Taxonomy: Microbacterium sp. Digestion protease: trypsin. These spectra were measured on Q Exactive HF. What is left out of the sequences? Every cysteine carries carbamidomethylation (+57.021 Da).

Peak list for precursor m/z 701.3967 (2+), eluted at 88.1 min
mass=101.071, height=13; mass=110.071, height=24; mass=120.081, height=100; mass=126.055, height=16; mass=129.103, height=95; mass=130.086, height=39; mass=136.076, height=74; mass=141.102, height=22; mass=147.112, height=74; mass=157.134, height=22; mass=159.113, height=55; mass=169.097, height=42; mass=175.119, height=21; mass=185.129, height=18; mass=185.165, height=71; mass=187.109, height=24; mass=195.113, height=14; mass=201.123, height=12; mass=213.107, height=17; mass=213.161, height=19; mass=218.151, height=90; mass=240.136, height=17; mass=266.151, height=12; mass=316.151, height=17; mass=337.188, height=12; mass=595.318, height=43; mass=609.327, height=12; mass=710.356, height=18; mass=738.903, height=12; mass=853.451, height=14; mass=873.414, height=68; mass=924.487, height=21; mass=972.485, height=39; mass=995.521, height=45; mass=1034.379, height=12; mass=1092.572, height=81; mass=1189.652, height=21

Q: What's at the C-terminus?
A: Lysine (K)

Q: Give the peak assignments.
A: y1-18 (129.103), y1-17 (130.086), imm. Y (136.076), internal-PA-28 (141.102), y1 (147.112), internal-PA (169.097), a2 (185.165), internal-PP (195.113), y2-17 (201.123), b2 (213.161), y2 (218.151), internal-PAA (240.136), internal-PPA (266.151), internal-PPAA (337.188), y11^2 (595.318), y5 (609.327), y7 (853.451), y8 (924.487), y9 (995.521), y10 (1092.572)

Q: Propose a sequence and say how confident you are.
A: LVPPAAMLEYVAK (near certain, 99%)

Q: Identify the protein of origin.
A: DNA polymerase III subunit gamma/tau (dnaX, A0A4Y4B545, Microbacterium maritypicum), residues 178 to 190 (other genes whose proteins hold it: 1).